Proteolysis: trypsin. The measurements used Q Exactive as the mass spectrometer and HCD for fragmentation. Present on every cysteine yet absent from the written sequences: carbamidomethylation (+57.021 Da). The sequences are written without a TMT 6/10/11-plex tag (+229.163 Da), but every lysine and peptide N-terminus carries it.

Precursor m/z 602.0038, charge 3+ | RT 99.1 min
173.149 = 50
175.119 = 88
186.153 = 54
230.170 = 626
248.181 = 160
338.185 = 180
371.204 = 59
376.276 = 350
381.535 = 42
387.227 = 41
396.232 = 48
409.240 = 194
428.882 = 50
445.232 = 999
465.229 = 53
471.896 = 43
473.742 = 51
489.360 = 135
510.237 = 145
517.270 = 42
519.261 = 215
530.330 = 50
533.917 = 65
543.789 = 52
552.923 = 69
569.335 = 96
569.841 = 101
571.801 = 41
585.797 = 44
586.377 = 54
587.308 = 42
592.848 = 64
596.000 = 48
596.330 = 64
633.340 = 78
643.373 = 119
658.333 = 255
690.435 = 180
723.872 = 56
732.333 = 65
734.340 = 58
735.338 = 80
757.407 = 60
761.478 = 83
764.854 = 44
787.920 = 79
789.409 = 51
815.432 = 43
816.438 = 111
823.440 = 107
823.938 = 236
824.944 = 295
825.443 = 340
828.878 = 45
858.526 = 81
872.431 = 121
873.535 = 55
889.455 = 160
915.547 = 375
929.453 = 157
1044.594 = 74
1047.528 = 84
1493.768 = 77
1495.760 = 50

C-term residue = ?
Lysine, i.e. K.

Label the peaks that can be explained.
376.276 y1, 489.360 y2, 690.435 y4, 761.478 y5, 858.526 y6, 915.547 y7, 643.373 y10^2+, 519.261 b3, 338.185 b4^2+, 889.455 b6, 445.232 b6^2+, 473.742 b7^2+, 586.377 y3-17, 757.407 b5-17, 872.431 b6-17, 929.453 b7-17, 465.229 b7-17^2+, 596.000 p-18^3+, 596.330 p-17^3+, 371.204 internal DRV, 230.170 cleaved tag

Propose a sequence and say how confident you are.
SSDRVDGPASNLK
Estimated confidence: very strong, 99%

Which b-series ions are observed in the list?
b3, b4, b6 and b7.

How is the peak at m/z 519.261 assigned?
The peak at m/z 519.261 comes from b3, that is, the first 3 residues (SSD), charge 1+.

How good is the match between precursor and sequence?
The m/z calculates to 602.0037, so the error is +0.2 ppm.